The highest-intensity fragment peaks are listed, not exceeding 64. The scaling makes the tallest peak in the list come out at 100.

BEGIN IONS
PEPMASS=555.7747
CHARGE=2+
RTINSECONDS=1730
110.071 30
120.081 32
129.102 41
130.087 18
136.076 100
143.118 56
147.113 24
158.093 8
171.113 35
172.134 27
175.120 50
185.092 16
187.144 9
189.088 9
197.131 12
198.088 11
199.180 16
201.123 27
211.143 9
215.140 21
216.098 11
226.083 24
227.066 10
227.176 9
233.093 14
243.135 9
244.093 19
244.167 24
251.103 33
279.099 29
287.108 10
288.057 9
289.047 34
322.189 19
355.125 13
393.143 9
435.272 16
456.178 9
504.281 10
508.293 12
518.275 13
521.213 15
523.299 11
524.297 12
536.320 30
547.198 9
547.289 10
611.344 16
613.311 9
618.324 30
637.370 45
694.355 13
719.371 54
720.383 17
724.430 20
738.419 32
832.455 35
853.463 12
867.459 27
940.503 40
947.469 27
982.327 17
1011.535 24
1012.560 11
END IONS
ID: ENETTTLFR, probability 0.99
Modifications: none; Theoretical neutral mass: 1109.5353 Da; Matched intensity: 25%; Cleavages seen: 7 of 8; Species: Drosophila melanogaster; Measured neutral mass: 1109.535 Da; Order taken from the database: E1-N2
Ions assigned:
y1: 175.120
y5: 637.370
imm(F): 120.081
y6: 738.419
y4: 536.320
y7: 867.459
b2-H2O: 226.083
y2: 322.189
b2: 244.093
y3: 435.272
b3-H2O: 355.125
a2: 216.098
b2-NH3: 227.066
b4-H2O: 456.178
y1-NH3: 158.093

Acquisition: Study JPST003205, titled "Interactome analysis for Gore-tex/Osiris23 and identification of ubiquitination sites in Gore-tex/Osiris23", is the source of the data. This sample is of Drosophila melanogaster origin. The sample: strain: Schneider 2 (S2) cells; material: cultured cells; medium: Sf-900II serum-free medium. Protease: trypsin.